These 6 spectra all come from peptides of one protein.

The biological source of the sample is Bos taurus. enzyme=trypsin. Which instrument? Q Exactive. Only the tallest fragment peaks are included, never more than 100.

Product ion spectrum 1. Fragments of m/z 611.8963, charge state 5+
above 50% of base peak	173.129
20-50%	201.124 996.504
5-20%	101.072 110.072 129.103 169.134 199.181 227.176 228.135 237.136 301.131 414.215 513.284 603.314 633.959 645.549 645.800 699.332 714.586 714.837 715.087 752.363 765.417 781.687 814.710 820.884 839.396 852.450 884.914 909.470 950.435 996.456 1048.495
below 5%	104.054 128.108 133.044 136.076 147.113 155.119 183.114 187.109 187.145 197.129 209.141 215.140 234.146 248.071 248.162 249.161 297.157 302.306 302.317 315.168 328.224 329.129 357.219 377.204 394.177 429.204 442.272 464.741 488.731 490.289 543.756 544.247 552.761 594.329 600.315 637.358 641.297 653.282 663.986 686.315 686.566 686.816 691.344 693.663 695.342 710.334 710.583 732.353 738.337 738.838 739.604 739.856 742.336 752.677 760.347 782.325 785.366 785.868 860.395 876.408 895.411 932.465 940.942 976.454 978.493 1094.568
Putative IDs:
#1 TVLYHVSC[Carbamidomethyl]PVMQAGRHDQHSGSTIC[Carbamidomethyl]SK [firm]
Annotated peaks: 173.129 [a2], 201.124 [b2], 414.215 [int. LYH], 110.072 [immonium H], 839.396 [y8], 129.103 [y1-18], 699.332 [y19^3], 950.435 [y17^2], 781.687 [y21^3], 101.072 [immonium Q], 814.710 [y22^3], 169.134 [int. PV-28], 1048.495 [y19^2], 752.363 [y7], 513.284 [int. VLYH], 301.131 [int. YH], 633.959 [y17^3], 237.136 [int. HV], 820.884 [y15^2], 884.914 [y16^2], 183.114 [b2-18], 543.756 [y10-18^2], 876.408 [y16-17^2], 136.076 [immonium Y], 147.113 [y1], 234.146 [y2], 394.177 [y3], 209.141 [int. HV-28], 860.395 [y23^3], 544.247 [y10-17^2], 488.731 [y9^2], 248.071 [int. SC[Carbamidomethyl]], 133.044 [immonium C(cam)], 752.677 [y20^3], 187.109 [int. VS], 197.129 [int. PV], 785.868 [y14^2 isotope], 552.761 [y10^2], 785.366 [y14^2], 187.145 [int. TI-28], 215.140 [int. TI], 104.054 [immonium M], 695.342 [y6], 976.454 [y9]

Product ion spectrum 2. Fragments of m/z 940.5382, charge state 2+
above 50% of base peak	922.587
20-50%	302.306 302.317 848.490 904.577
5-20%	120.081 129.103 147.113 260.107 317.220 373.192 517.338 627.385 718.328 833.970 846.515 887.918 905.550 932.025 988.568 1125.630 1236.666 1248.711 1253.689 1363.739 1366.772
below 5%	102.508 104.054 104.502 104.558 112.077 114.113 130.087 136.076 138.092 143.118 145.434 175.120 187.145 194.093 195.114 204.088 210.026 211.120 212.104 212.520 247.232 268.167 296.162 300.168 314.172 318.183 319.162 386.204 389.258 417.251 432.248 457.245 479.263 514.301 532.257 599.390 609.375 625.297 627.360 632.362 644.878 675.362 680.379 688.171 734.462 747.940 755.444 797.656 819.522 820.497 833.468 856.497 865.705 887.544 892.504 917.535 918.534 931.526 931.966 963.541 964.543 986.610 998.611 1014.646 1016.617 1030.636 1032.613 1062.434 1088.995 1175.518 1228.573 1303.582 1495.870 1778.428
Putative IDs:
#1 TLGNKIQHASVVDSLGLK [firm]
Annotated peaks: 129.103 [y1-18], 517.338 [y5], 1253.689 [y12], 932.025 [prec-17^2], 1125.630 [y11], 1366.772 [y13], 317.220 [y3], 147.113 [y1], 627.385 [b6], 1363.739 [b13], 988.568 [y10], 1236.666 [y12-17], 1248.711 [b12], 833.970 [y16^2 isotope], 187.145 [a2], 833.468 [y16^2], 755.444 [b7], 931.526 [prec-18^2], 892.504 [b8], 747.940 [y14^2], 917.535 [y9], 609.375 [b6-18], 632.362 [y6], 130.087 [y1-17], 300.168 [int. GNK], 386.204 [b4], 599.390 [a6], 314.172 [int. VVD], 963.541 [b9], 514.301 [b5]

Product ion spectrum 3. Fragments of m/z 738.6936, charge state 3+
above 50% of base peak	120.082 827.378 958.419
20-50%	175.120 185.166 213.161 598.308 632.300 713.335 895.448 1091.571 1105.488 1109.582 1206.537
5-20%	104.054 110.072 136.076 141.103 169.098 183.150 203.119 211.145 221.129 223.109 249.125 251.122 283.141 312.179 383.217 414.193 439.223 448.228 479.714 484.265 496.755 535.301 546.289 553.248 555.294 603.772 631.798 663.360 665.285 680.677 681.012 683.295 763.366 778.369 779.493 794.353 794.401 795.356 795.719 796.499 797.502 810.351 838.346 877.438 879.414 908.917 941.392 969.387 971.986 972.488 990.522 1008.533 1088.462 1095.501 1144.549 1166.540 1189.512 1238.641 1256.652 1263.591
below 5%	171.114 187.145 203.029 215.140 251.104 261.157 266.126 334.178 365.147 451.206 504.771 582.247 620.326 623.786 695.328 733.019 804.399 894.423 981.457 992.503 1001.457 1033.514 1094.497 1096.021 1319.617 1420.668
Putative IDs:
#1 VLGQHQMTITFMNDNTAHR [firm]
Annotated peaks: 827.378 [y7], 120.082 [immonium F], 958.419 [y8], 185.166 [a2], 1105.488 [y9], 713.335 [y6], 895.448 [b8], 1206.537 [y10], 1091.571 [b10-18], 598.308 [y5], 175.120 [y1], 213.161 [b2], 1109.582 [b10], 546.289 [b10-18^2], 1008.533 [b9], 877.438 [b8-18], 104.054 [immonium M], 794.401 [b7], 312.179 [y2], 479.714 [y8^2], 383.217 [y3], 810.351 [y7-17], 110.072 [immonium H], 221.129 [int. TF-28], 484.265 [y4], 555.294 [b10^2], 941.392 [y8-17], 990.522 [b9-18], 663.360 [b6], 1256.652 [b11], 448.228 [b8^2], 249.125 [int. TF], 414.193 [y7^2], 439.223 [b8-18^2], 603.772 [y10^2], 1238.641 [b11-18], 1088.462 [y9-17], 553.248 [y9^2], 1189.512 [y10-17], 535.301 [b5], 908.917 [y15^2], 171.114 [int. LG], 1001.457 [y17^2], 451.206 [int. GQHQ], 187.145 [int. TI-28], 733.019 [prec-17^3], 1420.668 [y12], 215.140 [int. TI], 1319.617 [y11], 504.771 [b9^2], 695.328 [y6-18], 266.126 [int. QH]

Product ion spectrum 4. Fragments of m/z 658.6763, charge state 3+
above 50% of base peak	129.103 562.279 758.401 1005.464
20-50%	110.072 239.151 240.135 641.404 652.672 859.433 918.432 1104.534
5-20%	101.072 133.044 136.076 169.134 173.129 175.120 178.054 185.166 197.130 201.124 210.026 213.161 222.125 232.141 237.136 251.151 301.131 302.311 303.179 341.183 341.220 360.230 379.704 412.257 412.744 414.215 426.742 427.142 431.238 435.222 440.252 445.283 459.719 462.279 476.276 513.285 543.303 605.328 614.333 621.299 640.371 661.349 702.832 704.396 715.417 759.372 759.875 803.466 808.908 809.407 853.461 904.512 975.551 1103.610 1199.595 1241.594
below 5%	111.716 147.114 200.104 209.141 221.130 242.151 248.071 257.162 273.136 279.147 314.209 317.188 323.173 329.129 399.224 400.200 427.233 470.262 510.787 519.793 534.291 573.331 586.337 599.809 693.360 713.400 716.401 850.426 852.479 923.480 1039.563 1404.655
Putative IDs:
#1 QKTVLYHVSC[Carbamidomethyl]PVMQAGR [firm]
Annotated peaks: 1005.464 [y9], 758.401 [y7], 562.279 [y5], 239.151 [b2-18], 240.135 [b2-17], 110.072 [immonium H], 1104.534 [y10], 918.432 [y8], 859.433 [y15^2], 652.672 [prec-18^3], 426.742 [b7-18^2], 185.166 [int. VL-28], 431.238 [y4], 379.704 [y7^2], 136.076 [immonium Y], 621.299 [y11^2], 301.131 [int. YH], 201.124 [int. TV], 101.072 [a1], 661.349 [y6], 303.179 [y3], 476.276 [b8-18^2], 213.161 [int. VL], 169.134 [int. PV-28], 237.136 [int. HV], 341.183 [b3-17], 440.252 [b4-17], 702.832 [y12^2], 853.461 [b7-17], 1241.594 [y11], 759.875 [y13^2 isotope], 715.417 [b6-18], 759.372 [y13^2], 173.129 [int. TV-28], 1199.595 [b10-17], 414.215 [y4-17], 133.044 [immonium C(cam)], 175.120 [y1], 809.407 [y14^2 isotope], 513.285 [int. VLYH], 232.141 [y2], 197.130 [int. PV], 459.719 [y8^2], 808.908 [y14^2], 852.479 [b7-18], 257.162 [b2], 599.809 [b10-18^2], 427.233 [b7-17^2], 314.209 [int. TVL], 400.200 [int. YHV], 200.104 [int. QA], 1404.655 [y12], 273.136 [int. YH-28], 209.141 [int. HV-28], 850.426 [y15-18^2], 248.071 [int. SC[Carbamidomethyl]], 923.480 [y16^2], 519.793 [b9-18^2], 716.401 [b6-17], 1039.563 [b9-17]

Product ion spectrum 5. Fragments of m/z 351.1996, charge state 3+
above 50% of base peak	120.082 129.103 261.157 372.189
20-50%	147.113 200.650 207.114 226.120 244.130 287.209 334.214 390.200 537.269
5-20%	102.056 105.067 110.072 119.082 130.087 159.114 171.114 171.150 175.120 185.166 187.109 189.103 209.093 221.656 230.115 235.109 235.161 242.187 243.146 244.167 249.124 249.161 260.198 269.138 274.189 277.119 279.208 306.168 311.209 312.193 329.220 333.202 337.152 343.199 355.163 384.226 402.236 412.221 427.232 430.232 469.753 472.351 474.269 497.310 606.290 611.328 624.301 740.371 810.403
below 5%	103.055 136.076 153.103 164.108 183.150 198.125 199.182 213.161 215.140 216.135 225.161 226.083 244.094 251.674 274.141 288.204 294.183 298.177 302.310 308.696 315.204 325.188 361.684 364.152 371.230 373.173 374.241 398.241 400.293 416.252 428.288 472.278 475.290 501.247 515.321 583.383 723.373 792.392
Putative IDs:
#1 LKSVSFENK [firm]
Annotated peaks: 120.082 [immonium F], 129.103 [y1-18], 372.189 [y3-18], 261.157 [y2], 537.269 [y4], 390.200 [y3], 147.113 [y1], 207.114 [int. SF-28], 244.130 [y2-17], 624.301 [y5], 159.114 [int. SV-28], 249.161 [b5-18^2], 130.087 [y1-17], 329.220 [b3], 242.187 [b2], 277.119 [int. FE], 810.403 [y7], 402.236 [int. KSVS], 249.124 [int. FE-28], 235.109 [int. SF], 102.056 [immonium E], 269.138 [y4^2], 187.109 [int. SV], 311.209 [b3-18], 469.753 [y8^2], 243.146 [y2-18], 606.290 [y5-18], 312.193 [b3-17], 497.310 [b5-18], 515.321 [b5], 198.125 [int. KS-18], 216.135 [int. KS], 226.083 [int. EN-18], 244.094 [int. EN], 723.373 [y6], 225.161 [b2-17], 373.173 [y3-17], 274.141 [int. SVS], 428.288 [b4], 400.293 [a4], 792.392 [y7-18], 315.204 [int. KSV], 364.152 [int. SFE]

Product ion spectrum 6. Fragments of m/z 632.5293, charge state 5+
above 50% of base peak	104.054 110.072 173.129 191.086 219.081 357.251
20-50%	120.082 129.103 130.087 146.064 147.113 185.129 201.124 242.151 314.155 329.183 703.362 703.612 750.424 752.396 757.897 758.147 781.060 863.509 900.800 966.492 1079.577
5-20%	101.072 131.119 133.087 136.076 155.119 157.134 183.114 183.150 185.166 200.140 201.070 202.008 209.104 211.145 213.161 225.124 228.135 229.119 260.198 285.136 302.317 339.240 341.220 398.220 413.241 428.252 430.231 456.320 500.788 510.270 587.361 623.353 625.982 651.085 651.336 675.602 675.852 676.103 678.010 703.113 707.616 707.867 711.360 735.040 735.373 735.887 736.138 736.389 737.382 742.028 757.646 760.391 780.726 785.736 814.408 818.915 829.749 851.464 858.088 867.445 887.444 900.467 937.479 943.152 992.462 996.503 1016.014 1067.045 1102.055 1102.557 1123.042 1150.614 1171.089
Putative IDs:
#1 MSIQVLFHATGVTHYSQGNSHLYMVPLK [firm]
Annotated peaks: 104.054 [immonium M], 357.251 [y3], 110.072 [immonium H], 173.129 [int. SI-28], 191.086 [a2], 219.081 [b2], 147.113 [y1], 750.424 [y6], 242.151 [int. IQ], 329.183 [int. SIQ], 781.060 [y21^3 isotope], 129.103 [y1-18], 201.124 [int. SI], 900.800 [y24^3 isotope], 863.509 [y7], 130.087 [y1-17], 120.082 [immonium F], 314.155 [b3-18], 867.445 [y23^3], 737.382 [y13^2], 829.749 [y22^3], 200.140 [int. QV-28], 818.915 [y14^2], 780.726 [y21^3], 735.373 [y20^3 isotope], 341.220 [int. IQV], 101.072 [immonium Q], 1102.557 [y20^2 isotope], 228.135 [int. QV], 428.252 [int. SIQV], 136.076 [immonium Y], 285.136 [int. FH], 900.467 [y24^3], 183.150 [int. PL-28], 201.070 [b2-18], 183.114 [int. SI-18], 587.361 [y5], 456.320 [y4], 943.152 [y25^3], 260.198 [y2], 735.040 [y20^3], 887.444 [y15^2], 211.145 [int. PL], 1102.055 [y20^2], 398.220 [int. LFH], 500.788 [y8^2], 711.360 [y19^3], 213.161 [int. VL], 209.104 [int. HA], 339.240 [y3-18], 185.166 [int. VL-28], 858.088 [b23^3], 1016.014 [y18^2]

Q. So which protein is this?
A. Zona pellucida sperm-binding protein 2 (ZP2, Q9BH10).

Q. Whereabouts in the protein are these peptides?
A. TLGNKIQHASVVDSLGLK (63-80), VLGQHQMTITFMNDNTAHR (106-124), QKTVLYHVSCPVMQAGR (125-141), TVLYHVSCPVMQAGRHDQHSGSTICSK (127-153), MSIQVLFHATGVTHYSQGNSHLYMVPLK (211-238), LKSVSFENK (279-287).

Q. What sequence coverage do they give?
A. Coverage: 103 of 713 residues, 14%.